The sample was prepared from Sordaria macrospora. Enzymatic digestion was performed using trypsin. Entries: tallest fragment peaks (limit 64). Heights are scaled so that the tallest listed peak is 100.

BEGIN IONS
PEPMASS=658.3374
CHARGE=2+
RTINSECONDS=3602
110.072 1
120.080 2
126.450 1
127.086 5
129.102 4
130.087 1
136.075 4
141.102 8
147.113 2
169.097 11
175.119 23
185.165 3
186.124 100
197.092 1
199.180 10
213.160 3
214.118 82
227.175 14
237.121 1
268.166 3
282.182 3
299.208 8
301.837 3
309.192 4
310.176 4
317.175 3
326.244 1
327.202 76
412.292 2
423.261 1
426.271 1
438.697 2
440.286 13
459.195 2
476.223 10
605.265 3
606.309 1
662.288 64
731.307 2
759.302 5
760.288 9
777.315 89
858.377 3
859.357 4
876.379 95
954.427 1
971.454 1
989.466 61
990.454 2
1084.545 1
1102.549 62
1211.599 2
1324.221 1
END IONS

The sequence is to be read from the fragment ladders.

In neutral form, the 2+ precursor at m/z 658.3374 has a mass of 1314.660 Da.

y series | from C-terminus | start H2O + H+ (19.018):
y1 175.119: +156.101 = R
y3 476.223: +301.104 = a gap, perhaps D + W
y4 605.265: +129.042 = E
y5 662.288: +57.023 = G
y6 777.315: +115.027 = maybe D
y7 876.379: +99.064 = V
y8 989.466: +113.087 = L/I
y9 1102.549: +113.083 = L/I
Taking the last y ion from MH+ leaves 213.12 = a gap, perhaps G + R, or N + V

Starting from a proton (1.007), the b series reads from the N-terminus:
b2 214.118: +213.111 = a gap, perhaps G + R, or N + V
b3 327.202: +113.084 = L/I
b4 440.286: +113.084 = L/I

From these steps alone: <213.111>LLV<115.027>GE<301.104>R. Read L as L or I.

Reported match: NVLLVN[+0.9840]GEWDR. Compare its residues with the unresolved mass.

The gap of 213.111 is NV, calculated 213.111.
The gap of 115.027 is N[+0.9840], calculated 115.027.
The gap of 301.104 is WD, calculated 301.106.
Total: 1314.657 Da calculated, 1314.660 Da from the precursor.

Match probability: 0.99
Fragment matches:
ion	m/z
y1	175.119
internal-VL-CO	185.165
a2	186.124
b2-NH3	197.092
internal-LL-CO	199.180
internal-VL	213.160
b2	214.118
internal-LL	227.175
a3	299.208
b3-H2O	309.192
b3-NH3	310.176
internal-VLL	326.244
b3	327.202
a4	412.292
b4-NH3	423.261
y7 2+	438.697
b4	440.286
y3-NH3	459.195
y3	476.223
y4	605.265
y5	662.288
y6-H2O	759.302
y6-NH3	760.288
y6	777.315
y7-H2O	858.377
y7-NH3	859.357
y7	876.379
y8-H2O	971.454
y8	989.466
y9-H2O	1084.545
y9	1102.549